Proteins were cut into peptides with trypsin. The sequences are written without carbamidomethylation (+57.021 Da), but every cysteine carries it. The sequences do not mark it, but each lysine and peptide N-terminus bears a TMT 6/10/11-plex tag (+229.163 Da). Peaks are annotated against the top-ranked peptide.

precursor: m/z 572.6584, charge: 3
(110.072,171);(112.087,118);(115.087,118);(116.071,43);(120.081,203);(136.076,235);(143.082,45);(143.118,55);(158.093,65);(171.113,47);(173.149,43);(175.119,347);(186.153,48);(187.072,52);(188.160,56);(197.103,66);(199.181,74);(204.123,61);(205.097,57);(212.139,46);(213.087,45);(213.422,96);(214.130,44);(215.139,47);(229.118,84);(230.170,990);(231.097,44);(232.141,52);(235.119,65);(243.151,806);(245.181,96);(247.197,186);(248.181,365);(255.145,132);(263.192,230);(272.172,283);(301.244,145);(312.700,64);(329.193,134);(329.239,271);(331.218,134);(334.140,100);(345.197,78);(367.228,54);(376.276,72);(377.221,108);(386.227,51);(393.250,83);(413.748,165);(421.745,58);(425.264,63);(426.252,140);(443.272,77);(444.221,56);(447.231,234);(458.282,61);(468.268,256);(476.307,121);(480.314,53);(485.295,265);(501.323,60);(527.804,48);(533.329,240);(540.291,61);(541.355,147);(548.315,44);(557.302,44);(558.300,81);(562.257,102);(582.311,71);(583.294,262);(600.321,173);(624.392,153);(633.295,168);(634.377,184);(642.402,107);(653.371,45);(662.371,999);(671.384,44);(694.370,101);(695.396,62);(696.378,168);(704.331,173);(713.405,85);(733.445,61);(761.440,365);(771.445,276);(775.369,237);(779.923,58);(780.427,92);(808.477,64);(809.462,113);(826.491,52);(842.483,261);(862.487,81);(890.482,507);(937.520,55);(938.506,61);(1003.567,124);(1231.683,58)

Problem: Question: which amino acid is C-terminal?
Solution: The residue is arginine (R).

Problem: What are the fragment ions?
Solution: 175.119 y(1), 272.172 y(2), 485.295 y(4), 243.151 y(4)(2+), 600.321 y(5), 713.405 y(6), 826.491 y(7), 413.748 y(7)(2+), 527.804 y(9)(2+), 694.370 y(12)(2+), 329.239 b(1), 476.307 b(2), 533.329 b(3), 662.371 b(4), 761.440 b(5), 890.482 b(6), 1003.567 b(7), 1231.683 b(9), 158.093 y(1)-NH3, 255.145 y(2)-NH3, 468.268 y(4)-NH3, 582.311 y(5)-H2O, 583.294 y(5)-NH3, 695.396 y(6)-H2O, 696.378 y(6)-NH3, 808.477 y(7)-H2O, 809.462 y(7)-NH3, 937.520 y(8)-H2O, 938.506 y(8)-NH3, 301.244 a(1), 634.377 a(4), 733.445 a(5), 862.487 a(6), 187.072 internal-GE, 205.097 internal-FG, 214.130 internal-GR, 229.118 internal-EV, 334.140 internal-FGE, 112.087 imm. R-NH3, 120.081 imm. F, 230.170 cleaved tag

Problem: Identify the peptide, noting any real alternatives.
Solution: {"VFGEVELIDGRPR": "99%"}
Looks chimeric with: TPLTEAVAAADSQGR, 3+, precursor 572.64. Ions: 232.141 y(2), 447.231 y(4), 541.355 b(3), 562.257 y(5), 633.295 y(6), 642.402 b(4), 704.331 y(7), 771.445 b(5), 775.369 y(8), 842.483 b(6)